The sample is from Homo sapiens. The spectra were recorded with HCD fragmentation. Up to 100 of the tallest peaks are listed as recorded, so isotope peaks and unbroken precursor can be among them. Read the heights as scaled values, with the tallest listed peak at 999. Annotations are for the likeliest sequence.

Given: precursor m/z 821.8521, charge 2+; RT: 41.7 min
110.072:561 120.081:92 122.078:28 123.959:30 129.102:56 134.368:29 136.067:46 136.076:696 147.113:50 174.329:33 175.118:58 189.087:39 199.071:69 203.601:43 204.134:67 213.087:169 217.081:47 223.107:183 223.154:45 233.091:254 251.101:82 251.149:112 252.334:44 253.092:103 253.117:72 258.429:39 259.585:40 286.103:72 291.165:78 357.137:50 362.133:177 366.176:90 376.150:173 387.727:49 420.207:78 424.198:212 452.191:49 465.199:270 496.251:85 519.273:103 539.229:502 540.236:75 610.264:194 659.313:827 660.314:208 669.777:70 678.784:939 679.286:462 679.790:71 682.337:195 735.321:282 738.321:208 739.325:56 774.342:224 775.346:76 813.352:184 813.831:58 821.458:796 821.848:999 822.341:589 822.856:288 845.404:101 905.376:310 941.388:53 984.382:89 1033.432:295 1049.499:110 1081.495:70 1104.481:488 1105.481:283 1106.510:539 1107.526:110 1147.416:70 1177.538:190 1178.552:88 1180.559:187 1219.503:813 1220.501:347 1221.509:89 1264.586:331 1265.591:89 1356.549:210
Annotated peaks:
mz,ion
110.072,immonium H
136.076,immonium Y
175.118,y1
223.154,internal IH-CO
251.149,internal IH
253.092,internal HD
366.176,internal IHD
424.198,b3
496.251,y4
539.229,b4
540.236,b4+i
610.264,b5
659.313,y5
660.314,y5+i
669.777,y11-H2O(2+)
678.784,y11(2+)
679.286,y11(2+)+i
679.790,y11(2+)+2i
735.321,y12(2+)
738.321,b6
739.325,b6+i
774.342,y6
775.346,y6+i
813.352,p-NH3(2+)
821.848,p(2+)
905.376,y7
984.382,b8
1033.432,y8
1104.481,y9
1105.481,y9+i
1219.503,y10
1220.501,y10+i
1221.509,y10+2i
1356.549,y11
Candidate: (ac)-MIHDAQMDYYGTR, 99%
Mods: acetylation on the N-terminus | Calculated mass: 1641.6916 Da | Bonds covered: 10 of 12 | Species: Homo sapiens | Precursor neutral mass: 1641.690 Da
Likely also present: YSESAGGFYYVESGK/2 at m/z 822.37, with y1 147.113, y2 204.134, b2 251.101, y3 291.165, y4 420.207, y5 519.273, y6 682.337, y7 845.404, y10 1106.510, y12 1264.586